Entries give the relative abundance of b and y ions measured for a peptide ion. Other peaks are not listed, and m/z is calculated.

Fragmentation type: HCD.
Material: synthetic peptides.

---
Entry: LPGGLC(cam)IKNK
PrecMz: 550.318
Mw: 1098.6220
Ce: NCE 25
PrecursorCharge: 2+
x: [147.113, 211.144, 261.156, 268.166, 325.187, 389.251, 416.739, 438.271, 445.250, 477.266, 493.776, 502.335, 598.302, 662.365, 711.386, 775.449, 832.471, 839.481, 889.492, 953.524, 986.545]
i: [4, 5, 4, 1, 1, 2, 1, 2, 6, 1, 100, 1, 1, 3, 2, 1, 2, 3, 15, 1, 4]
label: ["y1", "b2", "y2", "b3", "b4", "y3", "y7++", "b5", "y8++", "b9++", "y9++", "y4", "b6", "y5", "b7", "y6", "y7", "b8", "y8", "b9", "y9"]

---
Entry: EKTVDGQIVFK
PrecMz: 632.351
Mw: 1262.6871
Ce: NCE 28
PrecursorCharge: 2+
x: [147.113, 258.145, 294.181, 359.193, 393.250, 458.261, 567.830, 573.288, 691.414, 758.368, 806.441, 905.509, 970.520, 1006.557]
i: [31, 27, 29, 26, 17, 7, 22, 12, 36, 8, 54, 33, 8, 100]
label: ["y1", "b2", "y2", "b3", "y3", "b4", "y10++", "b5", "y6", "b7", "y7", "y8", "b9", "y9"]

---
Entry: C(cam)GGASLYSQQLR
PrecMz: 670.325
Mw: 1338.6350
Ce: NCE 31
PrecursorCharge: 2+
x: [175.119, 218.059, 275.081, 288.203, 346.118, 416.262, 433.150, 544.320, 631.352, 794.416, 907.500, 994.532, 1065.569, 1122.590, 1179.612]
i: [32, 22, 77, 4, 19, 10, 10, 11, 64, 100, 42, 96, 19, 27, 14]
label: ["y1", "b2", "b3", "y2", "b4", "y3", "b5", "y4", "y5", "y6", "y7", "y8", "y9", "y10", "y11"]

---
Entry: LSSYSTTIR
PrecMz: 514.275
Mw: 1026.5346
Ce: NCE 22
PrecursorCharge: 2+
x: [175.119, 201.123, 288.155, 288.203, 370.701, 389.251, 414.217, 451.219, 457.733, 490.298, 538.251, 577.330, 639.298, 740.394, 827.426, 853.430, 914.458]
i: [4, 72, 6, 3, 2, 6, 14, 4, 7, 17, 2, 55, 1, 26, 100, 1, 38]
label: ["y1", "b2", "b3", "y2", "y6++", "y3", "y7++", "b4", "y8++", "y4", "b5", "y5", "b6", "y6", "y7", "b8", "y8"]

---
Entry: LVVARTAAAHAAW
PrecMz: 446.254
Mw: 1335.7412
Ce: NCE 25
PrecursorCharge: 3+
x: [205.097, 213.160, 270.187, 276.134, 312.228, 320.711, 347.171, 356.229, 427.266, 477.749, 484.230, 495.796, 513.267, 531.314, 555.267, 562.802, 566.833, 612.336, 626.305, 697.342, 711.451, 782.488, 798.389, 853.525, 1025.528]
i: [7, 19, 1, 4, 1, 1, 2, 1, 1, 1, 2, 3, 10, 3, 1, 100, 2, 20, 1, 1, 1, 1, 1, 1, 1]
label: ["y1", "b2", "b5++", "y2", "b3", "b6++", "y3", "b7++", "b9++", "y9++", "y4", "b10++", "y10++", "b11++", "y5", "y11++", "b12++", "y12++", "y6", "y7", "b7", "b8", "y8", "b9", "y10"]

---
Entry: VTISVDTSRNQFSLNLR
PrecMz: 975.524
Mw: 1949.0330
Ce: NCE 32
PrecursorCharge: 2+
x: [175.119, 201.123, 288.203, 401.239, 402.246, 602.362, 668.360, 725.873, 749.430, 774.904, 875.466, 877.489, 925.990, 991.532, 1201.617, 1775.929]
i: [31, 13, 6, 7, 3, 7, 100, 4, 5, 3, 8, 5, 5, 10, 4, 7]
label: ["y1", "b2", "y2", "b4", "y3", "y5", "y11++", "y12++", "y6", "b14++", "y15++", "y7", "y16++", "y8", "b11", "b16"]

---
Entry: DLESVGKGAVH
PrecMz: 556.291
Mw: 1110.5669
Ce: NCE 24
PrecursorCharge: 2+
x: [156.077, 229.118, 255.145, 326.182, 334.198, 358.161, 377.714, 383.204, 429.222, 442.235, 445.193, 498.777, 511.299, 544.261, 568.320, 601.283, 667.389, 729.378, 754.421, 786.399, 857.436, 883.463, 956.505]
i: [100, 45, 10, 2, 2, 27, 26, 15, 1, 65, 16, 31, 8, 9, 80, 3, 22, 2, 48, 2, 8, 26, 38]
label: ["y1", "b2", "y2", "y3", "y7++", "b3", "y8++", "y4", "b9++", "y9++", "b4", "y10++", "y5", "b5", "y6", "b6", "y7", "b7", "y8", "b8", "b9", "y9", "b10"]